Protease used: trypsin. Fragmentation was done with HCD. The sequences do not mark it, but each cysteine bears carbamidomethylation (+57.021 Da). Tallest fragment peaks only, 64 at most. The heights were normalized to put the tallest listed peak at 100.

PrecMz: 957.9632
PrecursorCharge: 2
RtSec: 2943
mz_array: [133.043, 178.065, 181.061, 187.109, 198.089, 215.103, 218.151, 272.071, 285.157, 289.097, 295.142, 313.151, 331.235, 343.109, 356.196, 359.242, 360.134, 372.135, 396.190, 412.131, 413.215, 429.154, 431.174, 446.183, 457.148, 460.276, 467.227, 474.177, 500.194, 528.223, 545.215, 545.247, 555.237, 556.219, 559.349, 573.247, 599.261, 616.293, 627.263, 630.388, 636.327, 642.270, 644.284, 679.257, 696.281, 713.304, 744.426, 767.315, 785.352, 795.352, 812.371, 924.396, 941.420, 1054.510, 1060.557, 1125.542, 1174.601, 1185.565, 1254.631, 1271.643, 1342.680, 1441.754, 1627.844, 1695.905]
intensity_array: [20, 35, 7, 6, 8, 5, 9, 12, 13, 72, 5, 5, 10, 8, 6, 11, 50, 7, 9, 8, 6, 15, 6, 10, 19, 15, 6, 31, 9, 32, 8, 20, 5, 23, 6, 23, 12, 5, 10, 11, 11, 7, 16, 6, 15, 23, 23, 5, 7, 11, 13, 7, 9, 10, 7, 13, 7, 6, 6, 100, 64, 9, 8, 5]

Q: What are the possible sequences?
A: CQANVAPNCGVNAVELAK, 99%

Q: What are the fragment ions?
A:
1271.643: y12
289.097: b2
1342.680: y13
360.134: b3
528.223: PNCGV internal
474.177: b4
744.426: y7
556.219: b5-NH3
573.247: b5
133.043: a1
457.148: b4-NH3
644.284: b6
429.154: PNCG internal
460.276: y4
285.157: ANV internal
272.071: b2-NH3
636.327: y12^2
630.388: y6
446.183: a4
331.235: y3
627.263: b6-NH3
218.151: y2
1441.754: y14
343.109: b3-NH3
642.270: PNCGVN internal
372.135: PNC internal
1060.557: y10
1174.601: y11
559.349: y5
1254.631: y12-NH3
413.215: QANV internal
356.196: ANVA internal
431.174: NCGV internal
616.293: a6
555.237: b5-H2O

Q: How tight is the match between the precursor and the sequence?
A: The computed m/z is 957.9617; the error is therefore +1.6 ppm.